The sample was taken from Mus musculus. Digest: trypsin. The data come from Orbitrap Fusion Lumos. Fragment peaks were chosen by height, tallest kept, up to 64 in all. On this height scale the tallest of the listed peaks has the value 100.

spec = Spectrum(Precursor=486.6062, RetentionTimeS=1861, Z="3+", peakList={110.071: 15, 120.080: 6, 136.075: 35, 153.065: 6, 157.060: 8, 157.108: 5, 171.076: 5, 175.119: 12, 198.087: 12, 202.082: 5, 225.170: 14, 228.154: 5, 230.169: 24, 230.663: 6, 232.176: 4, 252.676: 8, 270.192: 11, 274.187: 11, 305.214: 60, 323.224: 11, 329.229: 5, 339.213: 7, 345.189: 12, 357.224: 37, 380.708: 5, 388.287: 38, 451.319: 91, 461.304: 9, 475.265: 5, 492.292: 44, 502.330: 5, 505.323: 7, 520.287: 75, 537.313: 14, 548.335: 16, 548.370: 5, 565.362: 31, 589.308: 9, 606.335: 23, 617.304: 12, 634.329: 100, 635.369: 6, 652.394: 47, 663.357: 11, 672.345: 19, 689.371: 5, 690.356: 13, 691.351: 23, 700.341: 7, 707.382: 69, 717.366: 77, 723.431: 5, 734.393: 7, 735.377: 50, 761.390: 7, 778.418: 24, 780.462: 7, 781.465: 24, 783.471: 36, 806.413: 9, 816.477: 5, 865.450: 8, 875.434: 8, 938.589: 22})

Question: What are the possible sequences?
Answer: RLSYNTASNK[+304.2071] (prob. 0.99)

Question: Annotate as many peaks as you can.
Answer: 451.32: y1, 565.36: y2, 652.39: y3, 723.43: y4, 270.19: b2, 357.22: b3, 520.29: b4, 634.33: b5, 735.38: b6, 806.41: b7, 548.34: y2-NH3, 635.37: y3-NH3, 339.21: b3-H2O, 617.30: b5-NH3, 717.37: b6-H2O, 875.43: b8-H2O, 329.23: a3, 492.29: a4, 606.34: a5, 707.38: a6, 778.42: a7, 202.08: internal SN, 136.08: Y immonium, 305.21: cleaved tag

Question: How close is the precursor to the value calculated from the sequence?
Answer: Calc. m/z 486.6059, error +0.6 ppm.